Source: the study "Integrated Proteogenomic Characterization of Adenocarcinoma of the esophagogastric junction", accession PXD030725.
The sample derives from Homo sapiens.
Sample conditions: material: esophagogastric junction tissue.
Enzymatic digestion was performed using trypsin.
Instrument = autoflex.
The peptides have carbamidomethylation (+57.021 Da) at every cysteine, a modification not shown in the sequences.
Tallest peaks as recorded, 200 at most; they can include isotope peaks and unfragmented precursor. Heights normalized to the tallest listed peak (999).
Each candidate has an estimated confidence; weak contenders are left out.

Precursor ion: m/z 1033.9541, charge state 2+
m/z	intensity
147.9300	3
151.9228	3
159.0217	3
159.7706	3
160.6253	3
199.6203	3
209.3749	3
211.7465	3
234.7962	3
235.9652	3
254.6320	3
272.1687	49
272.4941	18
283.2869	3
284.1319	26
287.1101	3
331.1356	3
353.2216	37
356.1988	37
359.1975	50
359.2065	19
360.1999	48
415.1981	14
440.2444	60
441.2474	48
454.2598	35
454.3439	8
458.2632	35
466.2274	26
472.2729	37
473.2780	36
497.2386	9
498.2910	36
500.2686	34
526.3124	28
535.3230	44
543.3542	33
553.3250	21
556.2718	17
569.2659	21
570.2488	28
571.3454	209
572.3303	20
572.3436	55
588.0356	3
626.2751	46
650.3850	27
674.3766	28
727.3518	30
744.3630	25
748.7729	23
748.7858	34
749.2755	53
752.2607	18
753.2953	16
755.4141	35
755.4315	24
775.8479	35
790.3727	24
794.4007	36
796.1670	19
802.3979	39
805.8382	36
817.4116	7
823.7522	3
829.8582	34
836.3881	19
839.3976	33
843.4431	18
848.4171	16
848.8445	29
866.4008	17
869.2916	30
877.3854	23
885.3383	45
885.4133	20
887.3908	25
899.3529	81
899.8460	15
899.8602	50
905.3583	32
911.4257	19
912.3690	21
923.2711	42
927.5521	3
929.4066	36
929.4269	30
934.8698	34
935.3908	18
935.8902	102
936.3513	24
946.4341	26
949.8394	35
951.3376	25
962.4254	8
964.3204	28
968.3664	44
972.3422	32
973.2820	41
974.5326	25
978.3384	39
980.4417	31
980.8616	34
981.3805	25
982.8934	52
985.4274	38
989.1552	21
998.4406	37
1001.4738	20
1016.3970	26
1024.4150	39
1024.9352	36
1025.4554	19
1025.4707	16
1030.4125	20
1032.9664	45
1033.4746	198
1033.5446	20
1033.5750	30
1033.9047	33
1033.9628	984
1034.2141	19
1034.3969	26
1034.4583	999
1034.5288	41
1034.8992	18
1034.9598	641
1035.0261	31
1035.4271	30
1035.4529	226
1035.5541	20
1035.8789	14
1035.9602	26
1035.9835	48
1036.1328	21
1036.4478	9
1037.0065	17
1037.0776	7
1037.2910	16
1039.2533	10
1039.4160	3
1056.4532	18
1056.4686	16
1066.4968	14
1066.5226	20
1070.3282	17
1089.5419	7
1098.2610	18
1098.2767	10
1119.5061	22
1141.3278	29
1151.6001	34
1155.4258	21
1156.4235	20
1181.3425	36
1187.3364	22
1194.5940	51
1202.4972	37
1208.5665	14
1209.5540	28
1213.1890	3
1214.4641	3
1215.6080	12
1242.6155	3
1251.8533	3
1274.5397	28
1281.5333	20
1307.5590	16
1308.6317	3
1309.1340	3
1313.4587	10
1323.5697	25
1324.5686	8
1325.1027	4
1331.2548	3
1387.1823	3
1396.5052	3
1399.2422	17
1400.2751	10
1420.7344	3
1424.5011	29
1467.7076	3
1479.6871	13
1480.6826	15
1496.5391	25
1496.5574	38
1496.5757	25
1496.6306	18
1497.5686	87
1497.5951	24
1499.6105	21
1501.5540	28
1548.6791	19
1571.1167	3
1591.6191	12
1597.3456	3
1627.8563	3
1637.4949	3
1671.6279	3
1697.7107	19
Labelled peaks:
571.3454 b6
899.3529 y18 2+
440.2444 b5-H2O
572.3436 b6 isotope
899.8602 y18 2+ isotope
272.1687 y2
353.2216 b4-H2O
1024.9352 precursor-H2O 2+
458.2632 b5
748.7858 y15 2+
934.8698 y19 2+
848.8445 y17 2+
650.3850 b7-H2O
981.3805 y9
1496.5757 y15
755.4315 b8
553.3250 b6-H2O
359.2065 y3
1025.4554 precursor-NH3 2+
1548.6791 b17
1591.6191 y16-H2O
Peptide call: VVATSLPSGGGCSTCGGCSPR 90%
Elemental formula: C80H135N27O31S3
Precursor mass error: -2.1 ppm
Bond coverage: 10 of 20
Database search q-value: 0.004
Organism: Homo sapiens